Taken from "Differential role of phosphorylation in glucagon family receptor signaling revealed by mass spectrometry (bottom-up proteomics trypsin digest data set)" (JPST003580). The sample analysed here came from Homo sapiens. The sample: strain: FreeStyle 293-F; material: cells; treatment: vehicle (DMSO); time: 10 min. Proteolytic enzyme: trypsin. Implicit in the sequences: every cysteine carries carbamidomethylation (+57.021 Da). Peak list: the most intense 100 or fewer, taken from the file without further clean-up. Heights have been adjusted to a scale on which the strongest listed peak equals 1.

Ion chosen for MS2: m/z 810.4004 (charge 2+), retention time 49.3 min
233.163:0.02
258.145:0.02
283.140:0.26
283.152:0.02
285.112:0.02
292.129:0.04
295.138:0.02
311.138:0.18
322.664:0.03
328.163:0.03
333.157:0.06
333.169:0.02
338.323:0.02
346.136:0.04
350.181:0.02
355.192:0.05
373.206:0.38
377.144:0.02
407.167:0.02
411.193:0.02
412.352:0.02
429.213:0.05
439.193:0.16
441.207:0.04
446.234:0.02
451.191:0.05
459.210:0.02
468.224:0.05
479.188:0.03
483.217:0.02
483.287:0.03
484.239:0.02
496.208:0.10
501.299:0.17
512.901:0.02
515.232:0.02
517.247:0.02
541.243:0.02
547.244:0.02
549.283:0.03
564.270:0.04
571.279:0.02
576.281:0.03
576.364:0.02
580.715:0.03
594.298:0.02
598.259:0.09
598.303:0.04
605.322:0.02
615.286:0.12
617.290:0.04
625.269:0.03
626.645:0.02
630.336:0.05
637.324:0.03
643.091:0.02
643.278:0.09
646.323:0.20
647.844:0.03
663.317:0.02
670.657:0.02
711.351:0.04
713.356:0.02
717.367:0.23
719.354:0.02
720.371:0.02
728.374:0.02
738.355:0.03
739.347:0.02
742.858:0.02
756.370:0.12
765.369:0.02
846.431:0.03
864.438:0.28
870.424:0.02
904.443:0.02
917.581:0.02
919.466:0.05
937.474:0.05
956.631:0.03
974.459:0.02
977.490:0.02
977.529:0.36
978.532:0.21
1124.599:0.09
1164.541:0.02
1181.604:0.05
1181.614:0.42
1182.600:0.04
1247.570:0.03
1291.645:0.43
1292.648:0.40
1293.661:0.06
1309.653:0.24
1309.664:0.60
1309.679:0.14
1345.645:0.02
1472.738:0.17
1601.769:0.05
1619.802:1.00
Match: FYQGFLFSEKPEK
Match confidence: 99%
Formula: C79H110N16O21 | Calculated mass: 1618.8031 Da | Precursor error: -10.4 ppm | Cleavages seen: 10 of 12 | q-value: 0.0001
Fragment matches:
y2-H2O	258.145
a2	283.140
int YQ	292.129
b2	311.138
y6-H2O++	350.181
y3-H2O	355.192
y3	373.206
a3	411.193
b3	439.193
int QGFL	446.234
a4	468.224
b4-NH3	479.188
y4-H2O	483.287
int EKPE	484.239
b4	496.208
y4	501.299
a5	615.286
b5-H2O	625.269
y5	630.336
b5	643.278
y11-H2O++	646.323
y6	717.367
y12-NH3++	728.374
b6-H2O	738.355
b6-NH3	739.347
b6	756.370
y7-H2O	846.431
y7	864.438
y8	977.529
y8 iso1	978.532
y9	1124.599
y10	1181.614
y11-H2O	1291.645
y11-H2O iso1	1292.648
y11-H2O iso2	1293.661
y11	1309.679
y12	1472.738
precursor	1619.802